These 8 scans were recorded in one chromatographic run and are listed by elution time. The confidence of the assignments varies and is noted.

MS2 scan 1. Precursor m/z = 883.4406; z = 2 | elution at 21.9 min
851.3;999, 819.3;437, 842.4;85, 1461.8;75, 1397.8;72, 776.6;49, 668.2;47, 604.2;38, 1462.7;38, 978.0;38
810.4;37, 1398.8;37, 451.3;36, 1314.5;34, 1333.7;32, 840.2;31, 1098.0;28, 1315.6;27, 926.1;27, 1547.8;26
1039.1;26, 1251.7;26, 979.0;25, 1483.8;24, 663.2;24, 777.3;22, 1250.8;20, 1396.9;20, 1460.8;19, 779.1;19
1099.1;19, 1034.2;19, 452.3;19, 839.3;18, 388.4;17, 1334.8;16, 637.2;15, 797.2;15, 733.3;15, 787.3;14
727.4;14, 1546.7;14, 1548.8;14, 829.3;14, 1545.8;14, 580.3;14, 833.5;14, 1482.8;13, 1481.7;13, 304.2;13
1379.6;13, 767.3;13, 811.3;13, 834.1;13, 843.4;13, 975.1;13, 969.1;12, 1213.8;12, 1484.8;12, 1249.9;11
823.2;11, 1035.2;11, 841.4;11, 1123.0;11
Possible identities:
1. (+304.21)-M(+15.99)TDEEIM(+15.99)EK(+304.21)	high
Ions assigned:
668.2 b_3
451.3 y_1
1314.5 y_8
840.2 y_4
926.1 b_5
1039.1 b_6
841.4 y_4 iso1

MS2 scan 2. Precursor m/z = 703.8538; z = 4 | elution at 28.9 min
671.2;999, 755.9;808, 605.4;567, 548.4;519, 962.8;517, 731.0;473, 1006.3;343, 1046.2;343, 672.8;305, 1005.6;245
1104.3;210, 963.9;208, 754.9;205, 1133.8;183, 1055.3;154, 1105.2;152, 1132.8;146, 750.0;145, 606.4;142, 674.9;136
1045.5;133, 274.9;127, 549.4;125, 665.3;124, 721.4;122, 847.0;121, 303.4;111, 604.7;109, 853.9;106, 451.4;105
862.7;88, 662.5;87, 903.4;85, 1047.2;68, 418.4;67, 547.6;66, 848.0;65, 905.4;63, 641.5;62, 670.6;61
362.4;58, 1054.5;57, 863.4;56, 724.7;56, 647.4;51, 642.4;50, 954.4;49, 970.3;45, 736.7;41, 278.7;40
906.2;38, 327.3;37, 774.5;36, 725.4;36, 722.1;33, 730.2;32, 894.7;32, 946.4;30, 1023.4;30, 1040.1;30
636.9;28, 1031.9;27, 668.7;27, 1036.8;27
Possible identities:
1. (+304.21)-GPPPPPGDENREM(+15.99)DDPSVGPK(+304.21)	very high
Ions assigned:
605.4 y_3
548.4 y_2
962.8 b_15^2
1046.2 b_17-H2O^2
1055.3 b_17^2
606.4 y_3 iso1
274.9 y_2^2
549.4 y_2 iso1
303.4 y_3^2
451.4 y_1
905.4 b_14^2
362.4 b_1
1031.9 y_16^2

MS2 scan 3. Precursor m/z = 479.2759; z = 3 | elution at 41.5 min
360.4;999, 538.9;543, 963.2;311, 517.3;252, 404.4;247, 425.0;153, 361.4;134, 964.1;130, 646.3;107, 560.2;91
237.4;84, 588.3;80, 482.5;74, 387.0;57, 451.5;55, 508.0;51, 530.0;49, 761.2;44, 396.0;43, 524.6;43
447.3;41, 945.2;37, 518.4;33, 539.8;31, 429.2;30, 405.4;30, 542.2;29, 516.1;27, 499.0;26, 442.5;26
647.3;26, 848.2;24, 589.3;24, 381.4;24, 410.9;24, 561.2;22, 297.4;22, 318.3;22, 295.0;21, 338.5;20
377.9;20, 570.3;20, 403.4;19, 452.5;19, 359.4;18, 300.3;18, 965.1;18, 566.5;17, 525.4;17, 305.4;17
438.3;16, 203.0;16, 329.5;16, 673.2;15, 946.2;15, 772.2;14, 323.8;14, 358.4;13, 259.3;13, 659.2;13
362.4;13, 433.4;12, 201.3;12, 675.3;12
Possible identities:
1. (+304.21)-VIEDSTGVRR	very high
Ions assigned:
517.3 b_2
404.4 b_1
425.0 b_5^2
646.3 b_3
588.3 y_5
761.2 b_4
518.4 b_2 iso1
405.4 b_1 iso1
647.3 b_3 iso1
589.3 y_5 iso1
675.3 y_6

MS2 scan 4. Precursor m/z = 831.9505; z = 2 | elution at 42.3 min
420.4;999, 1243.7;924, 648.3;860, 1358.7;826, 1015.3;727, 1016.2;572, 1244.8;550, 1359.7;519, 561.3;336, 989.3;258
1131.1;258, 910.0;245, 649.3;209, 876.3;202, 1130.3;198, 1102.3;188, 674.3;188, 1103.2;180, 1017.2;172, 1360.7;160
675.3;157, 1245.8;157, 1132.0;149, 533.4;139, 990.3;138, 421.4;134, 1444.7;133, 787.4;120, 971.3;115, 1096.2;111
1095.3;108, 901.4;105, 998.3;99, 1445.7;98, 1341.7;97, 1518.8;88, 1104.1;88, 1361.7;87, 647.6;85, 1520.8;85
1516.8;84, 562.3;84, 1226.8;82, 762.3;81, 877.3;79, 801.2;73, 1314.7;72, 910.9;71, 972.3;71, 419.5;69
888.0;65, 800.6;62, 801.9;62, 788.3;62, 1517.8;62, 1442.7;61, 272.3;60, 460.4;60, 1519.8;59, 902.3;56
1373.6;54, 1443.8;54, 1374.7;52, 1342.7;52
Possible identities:
1. (+304.21)-DIDNNLITSTPR	very high
Ions assigned:
420.4 b_1
1243.7 y_11
648.3 b_3
1015.3 y_9
1016.2 y_9 iso1
1244.8 y_11 iso1
561.3 y_5
989.3 b_6
649.3 b_3 iso1
876.3 b_5
1130.3 y_10
1102.3 b_7
674.3 y_6
533.4 b_2
990.3 b_6 iso1
421.4 b_1 iso1
787.4 y_7
971.3 b_6-H2O
901.4 y_8
562.3 y_5 iso1
762.3 b_4
877.3 b_5 iso1
788.3 y_7 iso1
272.3 y_2
460.4 y_4
902.3 y_8 iso1
1373.6 b_10-H2O

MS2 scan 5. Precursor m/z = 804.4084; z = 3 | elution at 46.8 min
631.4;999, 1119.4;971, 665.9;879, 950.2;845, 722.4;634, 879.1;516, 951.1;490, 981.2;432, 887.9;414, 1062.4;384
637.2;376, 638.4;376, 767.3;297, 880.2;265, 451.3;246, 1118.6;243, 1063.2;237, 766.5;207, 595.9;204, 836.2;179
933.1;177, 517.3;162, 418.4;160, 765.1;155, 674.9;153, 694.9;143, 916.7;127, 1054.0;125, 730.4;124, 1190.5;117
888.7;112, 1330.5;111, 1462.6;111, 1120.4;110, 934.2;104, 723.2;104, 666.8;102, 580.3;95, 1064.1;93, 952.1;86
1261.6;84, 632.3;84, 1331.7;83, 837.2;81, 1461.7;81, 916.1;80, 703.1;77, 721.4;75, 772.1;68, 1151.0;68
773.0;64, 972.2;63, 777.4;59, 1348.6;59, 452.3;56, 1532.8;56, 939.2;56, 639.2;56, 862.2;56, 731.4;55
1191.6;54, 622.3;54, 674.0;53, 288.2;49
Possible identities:
1. (+304.21)-LVGM(+15.99)DPEQASIANQGEYIR	very high
Ions assigned:
631.4 b_9^2
1119.4 b_18^2
665.9 b_10-H2O^2
950.2 y_8
722.4 b_11-H2O^2
879.1 y_7
951.1 y_8 iso1
981.2 b_16^2
887.9 b_14^2
1062.4 b_17^2 or b_7
637.2 y_5
767.3 b_12^2
880.2 y_7 iso1
836.2 b_5
933.1 b_6 or y_8-NH3
517.3 b_2
765.1 y_6
674.9 b_10^2 or y_12^2
916.7 b_15^2
1190.5 b_8
1330.5 b_10-H2O
580.3 y_4
1261.6 b_9
1331.7 b_10-H2O iso1
837.2 b_5 iso1
703.1 b_4-H2O
721.4 b_4
1348.6 b_10
1532.8 b_12
862.2 y_7-NH3
1191.6 b_8 iso1
622.3 b_9-H2O^2

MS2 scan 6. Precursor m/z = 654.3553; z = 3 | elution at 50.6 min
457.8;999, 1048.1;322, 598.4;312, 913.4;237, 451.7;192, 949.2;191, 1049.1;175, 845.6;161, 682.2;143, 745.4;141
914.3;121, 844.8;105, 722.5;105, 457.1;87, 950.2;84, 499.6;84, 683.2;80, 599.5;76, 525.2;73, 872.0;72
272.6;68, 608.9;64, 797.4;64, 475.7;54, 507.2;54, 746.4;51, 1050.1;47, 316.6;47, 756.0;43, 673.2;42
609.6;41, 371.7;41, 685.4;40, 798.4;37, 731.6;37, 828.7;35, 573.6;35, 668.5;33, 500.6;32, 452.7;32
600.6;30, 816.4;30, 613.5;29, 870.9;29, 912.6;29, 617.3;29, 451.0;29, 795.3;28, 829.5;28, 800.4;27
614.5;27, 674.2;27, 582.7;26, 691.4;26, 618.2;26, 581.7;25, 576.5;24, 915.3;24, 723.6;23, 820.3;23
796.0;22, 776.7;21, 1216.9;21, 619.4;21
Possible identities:
1. (+304.21)-AAEDEEVPAFFK(+304.21)	very high
Ions assigned:
1048.1 b_7
598.4 y_2
913.4 y_5
949.2 b_6
1049.1 b_7 iso1
682.2 b_10^2
745.4 y_3
914.3 y_5 iso1
457.1 y_5^2
950.2 b_6 iso1
599.5 y_2 iso1
746.4 y_3 iso1
816.4 y_4
691.4 b_4
820.3 b_5

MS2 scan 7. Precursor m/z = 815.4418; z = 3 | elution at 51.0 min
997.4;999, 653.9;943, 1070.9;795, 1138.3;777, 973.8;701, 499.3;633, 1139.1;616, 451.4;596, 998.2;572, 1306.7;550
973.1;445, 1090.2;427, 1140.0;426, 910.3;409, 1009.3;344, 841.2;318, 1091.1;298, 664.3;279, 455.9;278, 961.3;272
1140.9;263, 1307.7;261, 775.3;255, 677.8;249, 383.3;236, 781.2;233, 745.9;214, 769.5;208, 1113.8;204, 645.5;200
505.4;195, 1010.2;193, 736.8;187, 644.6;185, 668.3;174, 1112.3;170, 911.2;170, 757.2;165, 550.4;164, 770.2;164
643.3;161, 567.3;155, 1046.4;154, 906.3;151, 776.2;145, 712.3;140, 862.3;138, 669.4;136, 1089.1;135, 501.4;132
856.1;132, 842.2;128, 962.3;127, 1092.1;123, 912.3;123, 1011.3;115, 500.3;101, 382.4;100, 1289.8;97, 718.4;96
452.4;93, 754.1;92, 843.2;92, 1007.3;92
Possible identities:
1. (+304.21)-M(+15.99)GC(+57.02)PELQIGEASVTSLK(+304.21)	low
Ions assigned:
997.4 y_16^2 or b_16^2
653.9 b_9^2
451.4 y_1
1306.7 b_9
1307.7 b_9 iso1
718.4 b_10^2
754.1 b_11^2

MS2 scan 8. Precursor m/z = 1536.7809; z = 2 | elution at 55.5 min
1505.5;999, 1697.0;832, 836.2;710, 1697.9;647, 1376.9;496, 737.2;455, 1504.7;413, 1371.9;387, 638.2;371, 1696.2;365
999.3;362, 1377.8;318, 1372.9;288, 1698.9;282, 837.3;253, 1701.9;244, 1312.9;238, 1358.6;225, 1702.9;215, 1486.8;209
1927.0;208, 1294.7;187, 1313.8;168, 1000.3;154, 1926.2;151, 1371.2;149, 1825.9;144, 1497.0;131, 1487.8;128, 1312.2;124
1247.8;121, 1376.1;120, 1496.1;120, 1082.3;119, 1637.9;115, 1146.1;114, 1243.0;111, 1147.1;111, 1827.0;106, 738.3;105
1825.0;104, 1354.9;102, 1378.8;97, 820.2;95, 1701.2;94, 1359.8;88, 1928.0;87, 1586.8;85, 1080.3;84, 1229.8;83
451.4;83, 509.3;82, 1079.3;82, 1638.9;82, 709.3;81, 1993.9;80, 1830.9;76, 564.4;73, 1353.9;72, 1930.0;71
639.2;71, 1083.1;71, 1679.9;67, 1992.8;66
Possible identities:
1. (+304.21)-GFEVVYM(+15.99)TEPIDEYC(+57.02)VQQLK(+304.21)	very high
Ions assigned:
1697.0 y_11
836.2 b_5
1697.9 y_11 iso1
1376.9 b_9
737.2 b_4
1371.9 y_8
638.2 b_3
999.3 b_6
1377.8 b_9 iso1
1372.9 y_8 iso1
837.3 b_5 iso1
1701.9 b_12
1358.6 b_9-H2O
1702.9 b_12 iso1
1486.8 y_9
1927.0 y_13
1000.3 b_6 iso1
1825.9 y_12
1487.8 y_9 iso1
1247.8 b_8
1243.0 y_7
1827.0 y_12 iso1
738.3 b_4 iso1
1354.9 y_8-NH3
1359.8 b_9-H2O iso1
1928.0 y_13 iso1
1586.8 b_11
1229.8 b_8-H2O
451.4 y_1
509.3 b_2
709.3 a_4
1830.9 b_13
564.4 y_2
1353.9 y_8-H2O
639.2 b_3 iso1
1679.9 y_11-NH3

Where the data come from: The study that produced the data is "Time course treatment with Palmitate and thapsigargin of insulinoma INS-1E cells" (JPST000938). Species sampled: Rattus rattus. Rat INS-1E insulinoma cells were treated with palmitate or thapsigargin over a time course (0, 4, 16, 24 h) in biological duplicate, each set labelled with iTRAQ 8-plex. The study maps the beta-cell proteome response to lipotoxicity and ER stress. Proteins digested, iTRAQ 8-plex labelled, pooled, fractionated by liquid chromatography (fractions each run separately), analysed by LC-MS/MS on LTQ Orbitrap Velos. Recorded for this sample: material: INS-1E insulinoma cells; strain: INS-1E. Peptides were produced with trypsin as the protease. These are CID spectra acquired on LTQ Orbitrap Velos. The fragment scans are low resolution (about ±0.5 m/z).